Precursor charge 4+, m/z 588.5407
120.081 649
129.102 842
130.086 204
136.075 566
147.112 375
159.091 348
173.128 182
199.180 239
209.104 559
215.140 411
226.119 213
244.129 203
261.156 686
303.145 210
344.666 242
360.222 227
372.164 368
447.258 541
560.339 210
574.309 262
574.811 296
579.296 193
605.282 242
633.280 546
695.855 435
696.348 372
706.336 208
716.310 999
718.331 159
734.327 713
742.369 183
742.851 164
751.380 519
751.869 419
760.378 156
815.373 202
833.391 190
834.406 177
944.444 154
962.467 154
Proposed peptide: AHYGGFTVQNEAN(-17.03)KYQISVNK (tentative, 45%); alternatively AHYGGFTVQNEANKYQ(-17.03)ISVNK (speculative, 25%)
Same sequence; the site is what is uncertain.
Labelled peaks (top candidate): {"y1": 147.112, "y2": 261.156, "y3": 360.222, "y4": 447.258, "y5": 560.339, "y10(2+)": 574.309, "y12(2+)": 695.855, "b2": 209.104, "b3": 372.164, "b6": 633.280, "b7": 734.327, "b8": 833.391, "y1-H2O": 129.102, "y1-NH3": 130.086, "y2-NH3": 244.129, "y13-NH3(2+)": 751.380, "b7-H2O": 716.310, "b8-H2O": 815.373, "a6": 605.282, "a7": 706.336, "int(N(-17.03)K)": 226.119, "immonium F": 120.081, "immonium Y": 136.075, "y10(2+)+i": 574.811}

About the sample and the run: Sample source (organism): Homo sapiens. Sample details: material: L-PRF conditioned medium; extract: conditioned medium, 3 kDa ultrafiltration. Enzyme: trypsin. Data were collected with HCD fragmentation on LTQ Orbitrap Elite.